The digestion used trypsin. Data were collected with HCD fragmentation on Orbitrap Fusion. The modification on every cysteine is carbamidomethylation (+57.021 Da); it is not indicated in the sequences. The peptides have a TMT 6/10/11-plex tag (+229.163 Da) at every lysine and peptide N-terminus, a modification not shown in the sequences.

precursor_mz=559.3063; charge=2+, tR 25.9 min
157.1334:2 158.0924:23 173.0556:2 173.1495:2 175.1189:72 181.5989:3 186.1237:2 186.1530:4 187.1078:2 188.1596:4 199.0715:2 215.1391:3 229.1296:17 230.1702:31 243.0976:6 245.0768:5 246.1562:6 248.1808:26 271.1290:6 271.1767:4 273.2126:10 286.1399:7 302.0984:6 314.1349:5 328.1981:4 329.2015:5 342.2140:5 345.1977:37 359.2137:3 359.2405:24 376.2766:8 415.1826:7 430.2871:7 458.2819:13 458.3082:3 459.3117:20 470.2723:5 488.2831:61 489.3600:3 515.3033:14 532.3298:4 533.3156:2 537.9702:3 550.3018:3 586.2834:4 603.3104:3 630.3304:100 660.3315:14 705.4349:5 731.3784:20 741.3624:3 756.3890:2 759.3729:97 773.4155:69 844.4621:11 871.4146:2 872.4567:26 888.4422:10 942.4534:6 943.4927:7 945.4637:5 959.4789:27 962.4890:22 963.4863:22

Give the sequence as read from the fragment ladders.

Since the precursor at m/z 559.3063 has charge 2+, its neutral mass is 1116.598 Da.

With water plus a proton (19.018) as the starting point, the y ladder from the C-terminus reads:
y1 175.1189: +156.1011 = R
y2 246.1562: +71.0373 = A
y3 359.2405: +113.0843 = L/I
y4 488.2831: +129.0426 = E
y5 603.3104: +115.0273 = D
y6 660.3315: +57.0211 = G
y7 773.4155: +113.0840 = L/I
Whole peptide (MH+) minus the last y ion: 344.19 = D with the terminal +229.16

The b ions, taken from the N-terminus, build up from a proton (1.007):
b1 345.1977: +344.1904 = D with the terminal +229.16
b2 458.2819: +113.0842 = L/I
b3 515.3033: +57.0214 = G
b4 630.3304: +115.0271 = D
b5 759.3729: +129.0425 = E
b6 872.4567: +113.0838 = L/I
b7 943.4927: +71.0360 = A
Taking water and the last b ion from MH+ leaves 156.10 = R

It matches DLGDELAR, which is 1116.598 Da by calculation. Telling L from I takes more than these masses.

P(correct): 0.99
Fragment annotation: y1 = 175.1189; y2 = 246.1562; y3 = 359.2405; y4 = 488.2831; y5 = 603.3104; y6 = 660.3315; y7 = 773.4155; b1 = 345.1977; b2 = 458.2819; b3 = 515.3033; b4 = 630.3304; b5 = 759.3729; b6 = 872.4567; b7 = 943.4927; y1-NH3 = 158.0924; y2-NH3 = 229.1296; y3-NH3 = 342.2140; y4-H2O = 470.2723; y5-NH3 = 586.2834; y7-NH3 = 756.3890; b5-H2O = 741.3624; a2 = 430.2871; a5 = 731.3784; a6 = 844.4621; precursor-H2O++ = 550.3018; int. GD = 173.0556; int. DE = 245.0768; int. LGD = 286.1399; int. GDE = 302.0984; int. LGDE = 415.1826; intact tag = 230.1702